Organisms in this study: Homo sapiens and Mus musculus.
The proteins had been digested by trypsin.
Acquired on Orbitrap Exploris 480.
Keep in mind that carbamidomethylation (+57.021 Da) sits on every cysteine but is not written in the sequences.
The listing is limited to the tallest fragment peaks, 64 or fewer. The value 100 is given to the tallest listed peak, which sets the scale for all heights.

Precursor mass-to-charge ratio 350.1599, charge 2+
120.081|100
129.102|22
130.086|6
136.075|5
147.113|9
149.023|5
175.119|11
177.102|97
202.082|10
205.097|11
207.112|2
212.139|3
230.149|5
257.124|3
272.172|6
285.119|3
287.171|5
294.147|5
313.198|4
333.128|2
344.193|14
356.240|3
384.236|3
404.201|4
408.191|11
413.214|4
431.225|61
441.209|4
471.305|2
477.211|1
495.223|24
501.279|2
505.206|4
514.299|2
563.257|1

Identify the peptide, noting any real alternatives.
1. GFSGGM[+15.9949]K [95%]

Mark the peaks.
120.081: immonium F; 177.102: a2+; 431.225: y5-CH4SO+; 495.223: y5+; 129.102: y1-H2O+; 344.193: y4-CH4SO+; 205.097: b2+; 408.191: y4+; 202.082: internal-SGG; 147.113: y1+; 130.086: y1-NH3+; 287.171: y3-CH4SO+; 230.149: y2-CH4SO+; 294.147: y2+; 477.211: y5-H2O+

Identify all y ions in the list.
y1, y2, y4 and y5.